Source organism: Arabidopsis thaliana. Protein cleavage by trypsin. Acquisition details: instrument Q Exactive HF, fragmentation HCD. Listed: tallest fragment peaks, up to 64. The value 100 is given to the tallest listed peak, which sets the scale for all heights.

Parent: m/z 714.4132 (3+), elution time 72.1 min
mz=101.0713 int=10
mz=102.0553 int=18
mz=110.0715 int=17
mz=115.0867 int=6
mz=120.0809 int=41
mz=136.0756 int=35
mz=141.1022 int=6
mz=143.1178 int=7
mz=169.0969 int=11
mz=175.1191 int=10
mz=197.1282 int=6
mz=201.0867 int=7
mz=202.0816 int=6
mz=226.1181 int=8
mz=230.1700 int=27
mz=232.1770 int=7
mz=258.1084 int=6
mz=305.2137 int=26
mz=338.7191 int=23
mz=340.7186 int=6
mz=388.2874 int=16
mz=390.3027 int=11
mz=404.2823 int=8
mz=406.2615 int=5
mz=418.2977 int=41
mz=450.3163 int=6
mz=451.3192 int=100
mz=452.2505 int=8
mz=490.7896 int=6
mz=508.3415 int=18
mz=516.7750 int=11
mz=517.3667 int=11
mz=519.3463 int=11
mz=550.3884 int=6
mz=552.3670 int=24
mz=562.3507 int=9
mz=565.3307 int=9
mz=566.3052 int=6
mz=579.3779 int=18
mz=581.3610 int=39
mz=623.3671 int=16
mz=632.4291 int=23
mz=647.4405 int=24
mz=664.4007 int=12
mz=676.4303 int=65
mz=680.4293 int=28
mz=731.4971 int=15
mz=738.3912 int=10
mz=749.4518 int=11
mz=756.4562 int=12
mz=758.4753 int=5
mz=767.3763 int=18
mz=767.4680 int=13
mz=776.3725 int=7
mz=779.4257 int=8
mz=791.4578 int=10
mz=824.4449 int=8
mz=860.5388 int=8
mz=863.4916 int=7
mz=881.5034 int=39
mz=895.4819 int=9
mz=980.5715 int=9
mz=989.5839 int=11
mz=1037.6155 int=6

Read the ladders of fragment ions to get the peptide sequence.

The precursor m/z of 714.4132 at charge 3+ translates to a neutral mass of 2140.218 Da.

From the C-terminus, the y series, with water plus one proton (19.018) as its origin:
y1 451.3192: +432.3014 = K(+304.21)
y2 579.3779: +128.0587 = Q
y3 676.4303: +97.0524 = P
y4 791.4578: +115.0275 = D
Step from the last y ion to MH+: 1349.77 = an unresolved gap

From a start of one proton (1.007), the b ions read from the N-terminal end:
b1 418.2977: +417.2904 = L/I with the terminal +304.21
b2 581.3610: +163.0633 = Y
b3 680.4293: +99.0683 = V
b4 767.4680: +87.0387 = S
b5 881.5034: +114.0354 = N
b6 980.5715: +99.0681 = V

Joining the ladders at b 980.5715 and y 791.4578: 370.20 = an unresolved gap

Together the steps give [+304.2071]-LYVSNV<gap 370.20>DPQK[+304.2071], with each open stretch written as its mass. Read L as L or I.

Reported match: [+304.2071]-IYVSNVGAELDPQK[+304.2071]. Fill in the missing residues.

GAEL weighs 370.185, for the gap of 370.20.
Its calculated mass is 2140.203 Da, and the precursor gives 2140.218.

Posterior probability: 90%
Interpreted peaks:
101.0713  imm Q
102.0553  imm E
136.0756  imm Y
201.0867  int AE
202.0816  int SN
226.1181  int PQ
258.1084  int GAE
305.2137  whole tag
338.7191  y3++
390.3027  a1
418.2977  b1
451.3192  y1
562.3507  y2-NH3
579.3779  y2
581.3610  b2
676.4303  y3
680.4293  b3
749.4518  b4-H2O
767.4680  b4
791.4578  y4
863.4916  b5-H2O
881.5034  b5
980.5715  b6